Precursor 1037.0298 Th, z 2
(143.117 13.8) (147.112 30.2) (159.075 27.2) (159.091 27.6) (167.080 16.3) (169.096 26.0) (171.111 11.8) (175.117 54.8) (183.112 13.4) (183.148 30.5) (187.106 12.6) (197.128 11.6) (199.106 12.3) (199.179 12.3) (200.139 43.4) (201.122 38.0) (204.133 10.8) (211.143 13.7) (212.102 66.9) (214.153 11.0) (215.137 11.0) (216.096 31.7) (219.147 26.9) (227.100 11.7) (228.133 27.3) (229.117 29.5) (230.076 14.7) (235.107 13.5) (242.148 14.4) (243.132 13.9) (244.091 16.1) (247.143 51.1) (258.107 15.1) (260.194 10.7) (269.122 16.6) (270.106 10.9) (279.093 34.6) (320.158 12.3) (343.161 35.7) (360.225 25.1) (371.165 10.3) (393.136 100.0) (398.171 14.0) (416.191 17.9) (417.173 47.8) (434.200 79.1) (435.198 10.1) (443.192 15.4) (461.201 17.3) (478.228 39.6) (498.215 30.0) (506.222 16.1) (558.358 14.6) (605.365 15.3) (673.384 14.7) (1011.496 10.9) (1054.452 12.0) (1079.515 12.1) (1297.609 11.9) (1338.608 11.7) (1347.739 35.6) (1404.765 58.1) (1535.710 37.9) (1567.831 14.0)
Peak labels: b3+ (393.136) | y12+ (1404.765) | a4+ (478.228) | internal-DNL (343.161) | y11+ (1347.739) | b2+ (279.093) | b4+ (506.222) | y5+ (673.384) | y4+ (558.358) | y13+ (1567.831) | y1-NH3+ (187.106) | y1+ (204.133)
Best candidate: YDNLYGPTYTVLDLLQK[Carbamidomethyl]
Reliability: 0.25
Not ruled out: something unlisted (confidence 0.75)

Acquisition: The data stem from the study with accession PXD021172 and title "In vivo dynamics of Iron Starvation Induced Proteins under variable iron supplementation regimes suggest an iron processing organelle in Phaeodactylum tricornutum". The biological source of the sample is Phaeodactylum tricornutum. Recorded for this sample: material: cells. Digested with trypsin. Instrument = Q Exactive Plus.